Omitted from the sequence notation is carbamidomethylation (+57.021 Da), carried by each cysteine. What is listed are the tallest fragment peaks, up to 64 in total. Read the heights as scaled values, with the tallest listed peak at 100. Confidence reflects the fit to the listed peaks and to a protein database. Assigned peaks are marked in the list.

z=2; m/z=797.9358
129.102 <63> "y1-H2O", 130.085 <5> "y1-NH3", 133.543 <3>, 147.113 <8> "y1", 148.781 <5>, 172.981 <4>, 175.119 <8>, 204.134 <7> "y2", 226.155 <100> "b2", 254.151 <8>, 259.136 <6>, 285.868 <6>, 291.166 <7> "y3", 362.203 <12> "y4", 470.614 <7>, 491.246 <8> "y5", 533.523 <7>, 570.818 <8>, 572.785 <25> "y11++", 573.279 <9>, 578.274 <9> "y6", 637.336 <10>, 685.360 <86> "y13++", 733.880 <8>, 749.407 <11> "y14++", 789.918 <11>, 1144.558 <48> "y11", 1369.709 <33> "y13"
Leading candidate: PKPKPNQNLSEASGK
Match confidence: near certain
Competing matches: none close
PTMs: none | Chemical formula: C68H115N21O23 | Intensity explained: 81% | Backbone bonds with an ion: 9 of 14 | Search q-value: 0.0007 | From protein: Synaptopodin (Synpo, Q8CC35) | Location: 696-710 | Order not shown by the fragments: P3-K4, P5-L9

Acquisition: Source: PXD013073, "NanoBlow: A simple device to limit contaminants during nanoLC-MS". Origin (species): Mus musculus. Experimental condition: material: brain tryptic digest; dose: 100 ng peptide injected. Digestion of the proteins employed trypsin. MS2 spectra: HCD, acquired on Q Exactive.